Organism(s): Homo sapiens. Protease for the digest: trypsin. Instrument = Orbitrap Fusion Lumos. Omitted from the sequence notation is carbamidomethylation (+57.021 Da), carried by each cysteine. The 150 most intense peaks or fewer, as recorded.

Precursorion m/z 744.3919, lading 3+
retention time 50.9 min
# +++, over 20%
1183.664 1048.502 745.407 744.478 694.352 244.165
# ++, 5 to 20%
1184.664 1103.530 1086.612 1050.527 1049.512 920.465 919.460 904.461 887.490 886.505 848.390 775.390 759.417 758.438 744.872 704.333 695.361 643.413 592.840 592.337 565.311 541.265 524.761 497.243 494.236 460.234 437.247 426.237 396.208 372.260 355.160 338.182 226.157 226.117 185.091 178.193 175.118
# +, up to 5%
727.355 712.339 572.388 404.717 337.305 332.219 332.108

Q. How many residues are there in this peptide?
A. 20 residues.

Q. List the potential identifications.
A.
1. SIHVQEPQEPSLQDASLKPK (99%)

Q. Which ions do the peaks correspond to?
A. 185.091 (internal PS); 226.117 (internal PQ); 226.157 (y2-H2O); 244.165 (y2); 338.182 (b3); 355.160 (internal QEP); 372.260 (y3); 396.208 (b7++); 426.237 (internal PSLQ); 437.247 (b4); 460.234 (b8++); 494.236 (internal HVQE); 524.761 (b9++); 541.265 (internal PSLQD); 565.311 (b5); 592.337 (y11++); 592.840 (y11++ isotope); 643.413 (y6); 694.352 (b6); 695.361 (b6 isotope); 758.438 (y7); 886.505 (y8); 919.460 (b8); 920.465 (b8 isotope); 1048.502 (b9); 1049.512 (b9 isotope); 1086.612 (y10); 1183.664 (y11); 1184.664 (y11 isotope)